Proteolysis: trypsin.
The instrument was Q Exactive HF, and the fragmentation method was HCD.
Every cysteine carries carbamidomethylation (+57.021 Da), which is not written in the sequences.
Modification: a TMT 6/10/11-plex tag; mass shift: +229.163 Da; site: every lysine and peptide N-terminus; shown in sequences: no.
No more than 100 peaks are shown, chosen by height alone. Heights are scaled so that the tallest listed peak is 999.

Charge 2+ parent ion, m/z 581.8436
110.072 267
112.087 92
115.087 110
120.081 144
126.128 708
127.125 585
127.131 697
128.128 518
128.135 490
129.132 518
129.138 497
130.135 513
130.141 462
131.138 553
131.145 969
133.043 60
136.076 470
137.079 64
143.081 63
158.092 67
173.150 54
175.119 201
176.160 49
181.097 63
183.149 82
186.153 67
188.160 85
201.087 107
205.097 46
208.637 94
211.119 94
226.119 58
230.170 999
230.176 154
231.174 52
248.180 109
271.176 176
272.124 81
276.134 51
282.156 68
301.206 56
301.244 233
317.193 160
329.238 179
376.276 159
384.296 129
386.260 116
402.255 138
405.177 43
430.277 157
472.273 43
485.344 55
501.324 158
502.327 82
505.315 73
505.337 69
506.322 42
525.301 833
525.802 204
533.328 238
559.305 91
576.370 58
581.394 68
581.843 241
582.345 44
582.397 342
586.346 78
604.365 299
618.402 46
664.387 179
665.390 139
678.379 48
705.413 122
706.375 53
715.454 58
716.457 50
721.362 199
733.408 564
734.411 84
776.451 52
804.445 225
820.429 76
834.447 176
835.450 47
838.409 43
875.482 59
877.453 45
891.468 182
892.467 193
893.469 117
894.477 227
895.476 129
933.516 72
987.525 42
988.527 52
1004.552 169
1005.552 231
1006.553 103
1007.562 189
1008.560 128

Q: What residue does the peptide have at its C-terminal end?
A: Leucine or isoleucine [L/I].

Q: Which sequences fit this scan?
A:
1. VGFAEAARL	99%

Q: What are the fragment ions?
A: intact tag (230.17), tag reporter (131.15), tag reporter (126.13), tag reporter (127.13), tag reporter (127.13), b5 (733.41), tag reporter (131.14), tag reporter (128.13), tag reporter (129.13), tag reporter (130.14), tag reporter (129.14), tag reporter (128.14), tag reporter (130.14), b4 (604.37), precursor++ (581.84), b3 (533.33), a1 (301.24), b6 (804.45), b1 (329.24), y8 (834.45), y2-NH3 (271.18), y4 (430.28), imm F (120.08), a5 (705.41), b2 (386.26), imm R-NH3 (112.09), b5 iso1 (734.41), internal AEA (272.12), a3 (505.34), b7 (875.48), a4 (576.37), intact tag iso1 (231.17), a6 (776.45), internal GFA (276.13), y8 iso1 (835.45), precursor++ iso1 (582.35), internal GFAE (405.18)

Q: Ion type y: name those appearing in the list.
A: y4 and y8.

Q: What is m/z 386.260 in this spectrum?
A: Identity of m/z 386.260: b2 - the first 2 residues (VG), charge 1+.

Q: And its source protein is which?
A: Cathepsin D (CTSD, P07339), residues 404 to 412.